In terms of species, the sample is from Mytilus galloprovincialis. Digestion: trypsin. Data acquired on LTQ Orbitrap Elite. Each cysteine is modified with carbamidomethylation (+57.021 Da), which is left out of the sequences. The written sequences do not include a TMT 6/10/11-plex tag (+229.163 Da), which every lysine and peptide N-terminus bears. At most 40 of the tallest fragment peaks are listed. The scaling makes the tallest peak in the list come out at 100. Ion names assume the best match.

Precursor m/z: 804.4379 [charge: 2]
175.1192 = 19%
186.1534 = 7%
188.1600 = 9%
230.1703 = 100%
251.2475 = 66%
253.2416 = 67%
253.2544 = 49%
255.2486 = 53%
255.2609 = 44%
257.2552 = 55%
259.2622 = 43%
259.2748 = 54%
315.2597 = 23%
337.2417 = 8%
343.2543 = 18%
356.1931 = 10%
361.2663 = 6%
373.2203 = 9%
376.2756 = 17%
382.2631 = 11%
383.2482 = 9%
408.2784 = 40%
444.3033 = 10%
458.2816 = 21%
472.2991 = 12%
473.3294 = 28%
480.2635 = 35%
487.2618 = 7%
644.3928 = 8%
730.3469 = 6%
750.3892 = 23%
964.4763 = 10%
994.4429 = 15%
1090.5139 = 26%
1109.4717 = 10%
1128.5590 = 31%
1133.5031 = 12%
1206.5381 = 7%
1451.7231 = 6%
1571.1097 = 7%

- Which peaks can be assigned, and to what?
  230.1703	whole tag
315.2597	a1
343.2543	b1
376.2756	y1
444.3033	a2
472.2991	b2
473.3294	y2
487.2618	y7^2
644.3928	y4
750.3892	b4
964.4763	b6

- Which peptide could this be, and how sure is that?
  IEYDVN(deam)GNPK - 95%